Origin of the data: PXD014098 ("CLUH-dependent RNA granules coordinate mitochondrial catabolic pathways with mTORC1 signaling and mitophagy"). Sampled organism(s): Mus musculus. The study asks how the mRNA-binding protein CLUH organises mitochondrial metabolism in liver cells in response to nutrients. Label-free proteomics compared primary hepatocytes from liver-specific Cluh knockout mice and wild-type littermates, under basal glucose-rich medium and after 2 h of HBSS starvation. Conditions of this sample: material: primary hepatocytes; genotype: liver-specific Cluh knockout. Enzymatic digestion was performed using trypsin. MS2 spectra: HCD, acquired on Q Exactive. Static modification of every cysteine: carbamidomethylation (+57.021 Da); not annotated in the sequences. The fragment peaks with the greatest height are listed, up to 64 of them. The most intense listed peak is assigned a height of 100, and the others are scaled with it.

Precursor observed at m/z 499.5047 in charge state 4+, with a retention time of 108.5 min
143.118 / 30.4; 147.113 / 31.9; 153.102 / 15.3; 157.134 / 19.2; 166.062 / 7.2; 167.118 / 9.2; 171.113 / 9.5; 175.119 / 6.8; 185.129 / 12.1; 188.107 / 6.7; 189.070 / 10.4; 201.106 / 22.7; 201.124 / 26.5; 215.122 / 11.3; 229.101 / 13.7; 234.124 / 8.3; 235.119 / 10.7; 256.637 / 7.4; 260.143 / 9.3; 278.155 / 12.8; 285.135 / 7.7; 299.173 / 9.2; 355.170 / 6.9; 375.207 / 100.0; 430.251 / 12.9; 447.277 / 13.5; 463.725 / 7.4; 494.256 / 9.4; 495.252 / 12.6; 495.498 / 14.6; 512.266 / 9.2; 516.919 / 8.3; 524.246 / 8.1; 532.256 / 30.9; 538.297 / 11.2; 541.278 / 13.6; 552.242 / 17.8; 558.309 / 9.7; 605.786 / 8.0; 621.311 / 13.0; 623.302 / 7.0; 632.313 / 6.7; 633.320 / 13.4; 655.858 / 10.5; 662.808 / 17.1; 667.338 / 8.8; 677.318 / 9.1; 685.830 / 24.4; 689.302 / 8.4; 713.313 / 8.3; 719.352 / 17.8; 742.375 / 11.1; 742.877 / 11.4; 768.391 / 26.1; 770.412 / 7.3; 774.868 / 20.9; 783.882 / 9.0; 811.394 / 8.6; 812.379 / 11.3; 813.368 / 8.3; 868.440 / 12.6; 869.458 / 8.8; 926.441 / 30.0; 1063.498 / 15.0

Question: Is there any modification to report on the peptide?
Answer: None to report.

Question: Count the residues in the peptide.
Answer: It contains 17 residues.

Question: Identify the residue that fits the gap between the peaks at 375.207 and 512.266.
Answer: Spacing 137.059 -> histidine (H), residue mass 137.059.

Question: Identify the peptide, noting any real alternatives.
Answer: KMGLQINFHGDELHPMK
Conf.: 0.99

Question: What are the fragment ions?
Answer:
internal GL-CO	143.118
y1	147.113
internal GL	171.113
y3²⁺	188.107
internal MG	189.070
internal PM-CO	201.106
internal PM	229.101
internal HP	235.119
y4²⁺	256.637
b2	260.143
y2	278.155
internal FH	285.135
internal GLQ	299.173
y9³⁺	355.170
y3	375.207
b4	430.251
y8²⁺	463.725
y4-H2O	494.256
b13³⁺	495.252
y4	512.266
y9²⁺	532.256
b5-NH3	541.278
b5	558.309
y10²⁺	605.786
b11²⁺	621.311
y11²⁺	662.808
b12-NH3²⁺	677.318
b12²⁺	685.830
y12²⁺	719.352
b13²⁺	742.375
b13²⁺ isotope	742.877
y13-NH3²⁺	774.868
y15²⁺	868.440
y8	926.441
y9	1063.498

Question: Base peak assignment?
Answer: m/z 375.207 is assigned as y3, that is, the last 3 residues (PMK), charge 1+.

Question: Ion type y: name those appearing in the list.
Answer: y1, y2, y3, y4, y8, y9, y10, y11, y12 and y15.